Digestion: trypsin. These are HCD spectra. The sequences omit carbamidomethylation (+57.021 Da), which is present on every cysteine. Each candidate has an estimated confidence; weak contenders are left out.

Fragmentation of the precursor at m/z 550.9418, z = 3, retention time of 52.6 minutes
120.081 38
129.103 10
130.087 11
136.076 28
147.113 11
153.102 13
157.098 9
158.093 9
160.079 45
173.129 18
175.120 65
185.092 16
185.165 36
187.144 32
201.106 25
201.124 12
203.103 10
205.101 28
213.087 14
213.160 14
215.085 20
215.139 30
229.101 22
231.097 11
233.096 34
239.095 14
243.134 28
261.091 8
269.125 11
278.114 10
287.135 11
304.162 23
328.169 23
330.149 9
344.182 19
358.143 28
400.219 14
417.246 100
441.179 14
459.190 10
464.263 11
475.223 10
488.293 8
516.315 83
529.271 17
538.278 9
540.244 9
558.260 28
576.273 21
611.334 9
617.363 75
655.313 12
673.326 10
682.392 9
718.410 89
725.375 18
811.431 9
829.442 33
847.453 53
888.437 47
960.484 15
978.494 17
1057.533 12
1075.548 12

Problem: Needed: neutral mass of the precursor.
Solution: 1649.804 Da, where the mass equals 3 times (m/z − 1.00728).

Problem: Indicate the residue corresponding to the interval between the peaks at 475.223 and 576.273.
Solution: The gap equals 101.050 and corresponds to threonine (T), which has a residue mass of 101.048.

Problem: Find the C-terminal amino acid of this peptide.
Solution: It is arginine (R).

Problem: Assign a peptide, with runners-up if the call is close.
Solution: MTIETPMETTVLER
Confidence: confident

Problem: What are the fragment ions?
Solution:
ion	m/z
y3	417.246
y6	718.410
y4	516.315
y5	617.363
y1	175.120
y7	847.453
int VL-28	185.165
b2	233.096
y7-18	829.442
int TI-28	187.144
int TI	215.139
int IE	243.134
b5-18	558.260
int PME	358.143
a2	205.101
int PM-28	201.106
b3-18	328.169
y2	304.162
int PM	229.101
b5	576.273
b2-18	215.085
int TIE	344.182
int TV-28	173.129
y8	978.494
y9-18(2+)	529.271
int TT-18	185.092
y8-18	960.484
y3-17	400.219
int VL	213.160
int ET-18	213.087
y9-18	1057.533
y9	1075.548
int TV	201.124
b6-18	655.313
y2-17	287.135
int ET	231.097
int ETPM	459.190
b4	475.223
int TT	203.103
b6	673.326
y9(2+)	538.278
int TPM	330.149
y1-17	158.093
int ME	261.091

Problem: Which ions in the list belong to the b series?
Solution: b2, b4, b5 and b6.

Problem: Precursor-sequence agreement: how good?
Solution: From the calculated m/z, 550.9408, an error of +1.9 ppm follows.

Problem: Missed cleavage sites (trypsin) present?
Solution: No missed cleavages.

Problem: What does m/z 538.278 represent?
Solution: It is y9(2+) at m/z 538.278: the last 9 residues (PMETTVLER), charge 2+.